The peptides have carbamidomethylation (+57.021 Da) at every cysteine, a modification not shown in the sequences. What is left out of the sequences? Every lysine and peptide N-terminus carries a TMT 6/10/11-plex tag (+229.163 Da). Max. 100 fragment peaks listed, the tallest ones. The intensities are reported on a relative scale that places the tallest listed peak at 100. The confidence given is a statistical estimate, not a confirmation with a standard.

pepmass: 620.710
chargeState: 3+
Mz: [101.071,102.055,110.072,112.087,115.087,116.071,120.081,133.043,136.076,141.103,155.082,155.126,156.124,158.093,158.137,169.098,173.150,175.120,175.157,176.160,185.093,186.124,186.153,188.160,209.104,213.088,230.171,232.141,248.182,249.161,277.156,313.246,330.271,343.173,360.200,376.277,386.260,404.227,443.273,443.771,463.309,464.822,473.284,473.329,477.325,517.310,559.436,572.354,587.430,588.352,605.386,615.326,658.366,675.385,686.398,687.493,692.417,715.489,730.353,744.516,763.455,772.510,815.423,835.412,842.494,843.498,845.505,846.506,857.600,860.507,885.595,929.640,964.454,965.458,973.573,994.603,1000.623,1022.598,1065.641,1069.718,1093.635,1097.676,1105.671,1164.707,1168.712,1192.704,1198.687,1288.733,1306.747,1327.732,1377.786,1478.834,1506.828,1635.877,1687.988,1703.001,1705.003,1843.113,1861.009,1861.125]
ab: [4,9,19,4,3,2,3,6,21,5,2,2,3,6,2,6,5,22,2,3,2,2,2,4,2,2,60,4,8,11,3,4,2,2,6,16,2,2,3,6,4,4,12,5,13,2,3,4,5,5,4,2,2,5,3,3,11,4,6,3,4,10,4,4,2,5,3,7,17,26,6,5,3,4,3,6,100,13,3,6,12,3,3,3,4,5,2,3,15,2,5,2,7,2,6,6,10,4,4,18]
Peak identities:
- 376.277: y1
- 477.325: y2
- 605.386: y3
- 692.417: y4
- 763.455: y5
- 860.507: y6
- 587.430: b1
- 715.489: b2
- 772.510: b3
- 885.595: b4
- 1000.623: b5
- 1097.676: b6
- 1168.712: b7
- 588.352: y3-NH3
- 675.385: y4-NH3
- 842.494: y6-H2O
- 559.436: a1
- 687.493: a2
- 744.516: a3
- 857.600: a4
- 101.071: immonium Q
- 230.171: whole tag
Best hit: KQGLDPASQTK
Certainty: secure
Intensity explained: 43%; Bond coverage: 10 of 10; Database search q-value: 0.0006

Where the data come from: Organism: Homo sapiens. Conditions of this sample: strain: iPSC line with NKX2-1 GFP and SFTPC tdTomato reporters; material: iPSC-derived alveolar epithelial type 2 cells; genotype: doxycycline-inducible KRAS G12D in AAVS1; extract: whole proteome; tmt mix: doxycycline vs vehicle. Peptides were generated by digestion with trypsin. Spectra were acquired on Q Exactive HF-X. Processing: isotope clusters collapsed and converted to charge 1; other peaks left as measured.